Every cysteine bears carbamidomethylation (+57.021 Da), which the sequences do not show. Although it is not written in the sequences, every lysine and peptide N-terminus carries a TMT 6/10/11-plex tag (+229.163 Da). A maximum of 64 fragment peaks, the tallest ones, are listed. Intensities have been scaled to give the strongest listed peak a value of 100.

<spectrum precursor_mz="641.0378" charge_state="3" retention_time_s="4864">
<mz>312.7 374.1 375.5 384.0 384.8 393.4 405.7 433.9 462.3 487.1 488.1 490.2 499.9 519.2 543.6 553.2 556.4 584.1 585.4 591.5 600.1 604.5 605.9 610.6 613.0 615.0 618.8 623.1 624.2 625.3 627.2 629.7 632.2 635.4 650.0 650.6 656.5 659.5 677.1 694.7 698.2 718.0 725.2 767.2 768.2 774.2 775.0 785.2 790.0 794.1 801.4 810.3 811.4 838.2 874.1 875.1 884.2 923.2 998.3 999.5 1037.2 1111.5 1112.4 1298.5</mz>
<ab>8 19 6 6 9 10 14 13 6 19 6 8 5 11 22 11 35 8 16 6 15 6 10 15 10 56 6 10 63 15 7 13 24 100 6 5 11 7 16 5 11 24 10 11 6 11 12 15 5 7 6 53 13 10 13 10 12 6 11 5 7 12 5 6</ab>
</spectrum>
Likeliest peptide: LNQLSVNLWHLAQR 0.99
Modified residues: only the fixed ones; Formula: C84[13C]4H142N25[15N]O22; Theoretical neutral mass: 1920.0897 Da; Error: +1.0 ppm; Share of listed intensity explained: 43%; Bonds covered: 10 of 13; Source protein: VPS35 endosomal protein-sorting factor-like (Vps35l, Q8BWQ6); Precursor neutral mass: 1920.092 Da
Peak identities:
- y3, 374.1
- y4, 487.1
- y5, 624.2
- y5 2+, 312.7
- y6, 810.3
- y6 2+, 405.7
- y7 2+, 462.3
- y8 2+, 519.2
- y13 2+, 790.0
- b4, 698.2
- b5, 785.2
- b7, 998.3
- b7 2+, 499.9
- b8, 1111.5
- b8 2+, 556.4
- b10 2+, 718.0
- b11 2+, 774.2
- b13 2+, 874.1
- b5-H2O, 767.2
- y4 isotope, 488.1
- y5 isotope, 625.3
- y6 isotope, 811.4
- b7 isotope, 999.5
- b8 isotope, 1112.4

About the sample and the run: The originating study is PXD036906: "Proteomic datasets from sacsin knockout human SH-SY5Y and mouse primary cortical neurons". Sample: Mus musculus. The protease here was trypsin. Dissociation method: CID. Low-resolution MS/MS; allow 0.5 m/z on fragment masses.